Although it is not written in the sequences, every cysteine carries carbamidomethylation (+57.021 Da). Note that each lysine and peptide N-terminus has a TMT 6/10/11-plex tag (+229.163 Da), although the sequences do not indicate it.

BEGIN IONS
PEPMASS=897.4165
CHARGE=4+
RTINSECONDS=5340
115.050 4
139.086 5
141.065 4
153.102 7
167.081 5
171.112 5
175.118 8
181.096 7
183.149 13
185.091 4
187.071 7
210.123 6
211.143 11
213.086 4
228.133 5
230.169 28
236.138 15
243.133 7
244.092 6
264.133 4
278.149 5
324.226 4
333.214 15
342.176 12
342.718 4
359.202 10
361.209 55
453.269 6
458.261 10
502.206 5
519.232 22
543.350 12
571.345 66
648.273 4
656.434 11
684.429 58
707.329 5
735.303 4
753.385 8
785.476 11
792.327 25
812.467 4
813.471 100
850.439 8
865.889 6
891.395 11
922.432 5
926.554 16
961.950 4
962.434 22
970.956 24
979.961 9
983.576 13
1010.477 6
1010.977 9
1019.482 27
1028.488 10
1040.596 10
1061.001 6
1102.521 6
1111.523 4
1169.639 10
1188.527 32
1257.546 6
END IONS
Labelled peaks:
175.118	y1
359.202	y3
519.232	y4
648.273	y5
735.303	y6
792.327	y7
891.395	y8
962.434	y9
1188.527	y11
361.209	b1
458.261	b2
571.345	b3
684.429	b4
813.471	b5
926.554	b6
983.576	b7
1040.596	b8
1169.639	b9
342.176	y3-NH3
502.206	y4-NH3
1257.546	y12-H3PO4
707.329	y13-H3PO4++
865.889	y16-H3PO4++
922.432	y17-H3PO4++
970.956	y18-H3PO4++
1019.482	y19-H3PO4++
333.214	a1
543.350	a3
656.434	a4
785.476	a5
115.050	int. GG
167.081	int. PS-H2O
171.112	int. LG
183.149	int. PL-CO
185.091	int. PS
187.071	int. GE
211.143	int. PL
228.133	int. LGG
243.133	int. LE
244.092	int. GGE
324.226	int. PLL
453.269	int. PLLE
230.169	tag ion
Rank 1: MPLLELGGETT[+79.9663]PPLSTERS[+79.9663]PEAVGSECPSR (80%); or MPLLELGGET[+79.9663]TPPLSTERS[+79.9663]PEAVGSECPSR (15%)
Protein: Beta/gamma crystallin domain-containing protein 1 (CRYBG1, Q9Y4K1)

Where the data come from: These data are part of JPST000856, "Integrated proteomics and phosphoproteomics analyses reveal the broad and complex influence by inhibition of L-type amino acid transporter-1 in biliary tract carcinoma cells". Origin (species): Homo sapiens. Conditions of this sample: strain: KKU-213; material: biliary tract cancer cells; extract: IMAC phosphopeptide enrichment. The digest was prepared with trypsin. These spectra were measured on Q Exactive.